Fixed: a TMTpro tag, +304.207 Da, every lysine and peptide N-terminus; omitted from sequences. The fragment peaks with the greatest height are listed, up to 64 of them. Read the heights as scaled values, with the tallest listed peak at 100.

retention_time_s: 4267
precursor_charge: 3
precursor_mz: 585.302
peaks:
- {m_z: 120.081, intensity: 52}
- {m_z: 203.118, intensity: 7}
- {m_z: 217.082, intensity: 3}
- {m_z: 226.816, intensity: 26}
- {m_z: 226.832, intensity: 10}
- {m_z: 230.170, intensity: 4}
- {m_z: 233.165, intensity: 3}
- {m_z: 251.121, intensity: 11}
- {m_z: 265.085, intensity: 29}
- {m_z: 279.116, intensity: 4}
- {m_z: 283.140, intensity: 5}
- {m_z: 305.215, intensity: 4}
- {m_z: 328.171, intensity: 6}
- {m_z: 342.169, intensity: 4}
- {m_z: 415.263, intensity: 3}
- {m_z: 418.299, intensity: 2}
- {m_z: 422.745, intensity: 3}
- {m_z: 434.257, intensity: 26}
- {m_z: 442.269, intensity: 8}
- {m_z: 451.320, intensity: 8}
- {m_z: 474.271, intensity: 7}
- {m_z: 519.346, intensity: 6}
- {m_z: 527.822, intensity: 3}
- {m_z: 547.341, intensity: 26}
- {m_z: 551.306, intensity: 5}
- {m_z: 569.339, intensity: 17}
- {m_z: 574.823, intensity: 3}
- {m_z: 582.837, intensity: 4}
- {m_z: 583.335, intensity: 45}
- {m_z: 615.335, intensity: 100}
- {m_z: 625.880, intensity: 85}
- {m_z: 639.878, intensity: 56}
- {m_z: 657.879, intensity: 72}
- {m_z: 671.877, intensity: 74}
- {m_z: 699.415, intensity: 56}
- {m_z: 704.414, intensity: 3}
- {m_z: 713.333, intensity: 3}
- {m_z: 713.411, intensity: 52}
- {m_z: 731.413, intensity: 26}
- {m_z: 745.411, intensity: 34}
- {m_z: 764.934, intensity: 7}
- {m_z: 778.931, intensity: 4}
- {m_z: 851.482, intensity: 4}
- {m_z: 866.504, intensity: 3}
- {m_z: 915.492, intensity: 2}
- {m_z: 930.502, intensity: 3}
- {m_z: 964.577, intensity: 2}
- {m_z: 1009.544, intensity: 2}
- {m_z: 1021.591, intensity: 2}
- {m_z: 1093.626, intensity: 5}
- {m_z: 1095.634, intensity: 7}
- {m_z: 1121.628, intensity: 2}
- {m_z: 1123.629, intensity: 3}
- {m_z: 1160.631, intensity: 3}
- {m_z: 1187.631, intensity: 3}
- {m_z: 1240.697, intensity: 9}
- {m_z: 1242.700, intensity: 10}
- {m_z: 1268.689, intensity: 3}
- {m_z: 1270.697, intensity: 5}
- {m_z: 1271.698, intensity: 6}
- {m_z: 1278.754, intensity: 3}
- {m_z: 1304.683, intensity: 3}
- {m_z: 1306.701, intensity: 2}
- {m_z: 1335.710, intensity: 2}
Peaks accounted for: 265.085 -> y2 +MD, 434.257 -> b1 +E, 547.341 -> b2 +I, 474.271 -> b5^2 +PM[+15.9949]R, 551.306 -> b7^2 +PG, 615.335 -> b8^2 +Q, 671.877 -> b9^2 +L, 745.411 -> b10^2 +F, 930.502 -> b5-NH3, 1278.754 -> b9-CH4SO, 519.346 -> a2, 283.140 -> PGQ internal, 120.081 -> immonium F, 305.215 -> cleaved tag
Ranked matches:
- EIPM[+15.9949]RPGQLFMD, probability 90%
Calculated mass: 1752.8864 Da; Explained intensity: 38%; Cleavages seen: 7 of 11; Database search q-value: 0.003; Precursor neutral mass: 1752.884 Da; Stretches of unproven order: P3-R5, P6-G7, M11-D12

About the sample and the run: Peptides were generated by digestion with trypsin. Measured on Orbitrap Fusion Lumos.